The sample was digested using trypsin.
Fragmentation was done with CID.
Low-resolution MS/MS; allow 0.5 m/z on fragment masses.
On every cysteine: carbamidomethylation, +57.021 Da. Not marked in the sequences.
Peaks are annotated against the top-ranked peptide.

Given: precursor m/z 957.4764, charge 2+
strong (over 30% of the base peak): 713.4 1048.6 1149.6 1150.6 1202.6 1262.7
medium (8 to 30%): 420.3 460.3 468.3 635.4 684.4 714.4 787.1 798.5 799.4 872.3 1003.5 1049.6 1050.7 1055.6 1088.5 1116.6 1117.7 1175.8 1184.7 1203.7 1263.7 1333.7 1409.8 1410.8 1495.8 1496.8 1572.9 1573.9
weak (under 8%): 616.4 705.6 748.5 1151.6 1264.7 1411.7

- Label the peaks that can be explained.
  468.3: y4; 684.4: y6; 798.5: y7; 1048.6: y9; 1149.6: y10; 1262.7: y11; 1409.8: y12; 705.6: y12++; 1572.9: y13; 787.1: y13++; 872.3: y15++; 1003.5: b9; 1116.6: b10; 635.4: b6-NH3; 748.5: b7-NH3; 799.4: y7 isotope; 1049.6: y9 isotope; 1117.7: b10 isotope; 1150.6: y10 isotope; 1263.7: y11 isotope; 1410.8: y12 isotope; 1573.9: y13 isotope

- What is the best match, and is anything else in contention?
  NGGLYFLTHINSESAYK, probability 99%

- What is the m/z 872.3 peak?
  Peak m/z 872.3 -> y15++: the last 15 residues (GLYFLTHINSESAYK), charge 2+.

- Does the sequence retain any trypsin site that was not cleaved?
  Missed sites: 0.

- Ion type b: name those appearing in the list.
  b9 and b10.